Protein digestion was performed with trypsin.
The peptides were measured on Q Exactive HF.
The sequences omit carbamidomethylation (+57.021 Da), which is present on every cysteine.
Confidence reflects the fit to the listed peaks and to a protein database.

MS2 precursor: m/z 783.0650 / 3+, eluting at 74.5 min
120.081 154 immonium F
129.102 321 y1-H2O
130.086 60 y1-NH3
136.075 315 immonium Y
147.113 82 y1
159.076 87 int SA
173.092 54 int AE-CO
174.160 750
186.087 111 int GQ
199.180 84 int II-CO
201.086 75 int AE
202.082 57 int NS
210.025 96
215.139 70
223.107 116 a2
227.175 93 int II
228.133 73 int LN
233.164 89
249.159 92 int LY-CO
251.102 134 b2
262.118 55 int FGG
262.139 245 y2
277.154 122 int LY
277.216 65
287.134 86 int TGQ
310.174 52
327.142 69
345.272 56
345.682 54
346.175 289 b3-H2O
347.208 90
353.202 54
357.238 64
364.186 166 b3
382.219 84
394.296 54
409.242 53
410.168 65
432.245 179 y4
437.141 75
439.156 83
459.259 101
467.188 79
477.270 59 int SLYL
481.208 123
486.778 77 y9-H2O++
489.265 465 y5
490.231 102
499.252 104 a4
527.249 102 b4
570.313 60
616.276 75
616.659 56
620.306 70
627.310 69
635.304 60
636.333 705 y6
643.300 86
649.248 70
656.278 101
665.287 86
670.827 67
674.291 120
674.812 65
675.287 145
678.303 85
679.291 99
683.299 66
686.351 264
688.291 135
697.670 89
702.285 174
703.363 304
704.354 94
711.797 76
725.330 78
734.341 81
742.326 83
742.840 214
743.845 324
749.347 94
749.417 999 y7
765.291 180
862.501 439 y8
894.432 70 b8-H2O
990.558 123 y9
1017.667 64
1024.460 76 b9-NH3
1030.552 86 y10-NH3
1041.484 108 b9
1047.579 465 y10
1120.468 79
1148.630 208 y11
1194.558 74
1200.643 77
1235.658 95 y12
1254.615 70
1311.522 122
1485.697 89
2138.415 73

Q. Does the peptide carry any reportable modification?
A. No.

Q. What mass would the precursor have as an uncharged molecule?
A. The m/z less the proton mass (1.00728), all multiplied by 3, is 2346.173 Da.

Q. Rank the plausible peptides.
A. YSLYLNSAEASTGQIIFGGIDK (near certain, 99%)

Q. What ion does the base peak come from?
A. Peak m/z 749.417 -> y7: the last 7 residues (IFGGIDK), charge 1+.

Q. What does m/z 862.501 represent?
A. At m/z 862.501: y8, corresponding to the last 8 residues (IIFGGIDK), charge 1+.

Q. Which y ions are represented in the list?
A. y1, y2, y4, y5, y6, y7, y8, y9, y10, y11 and y12.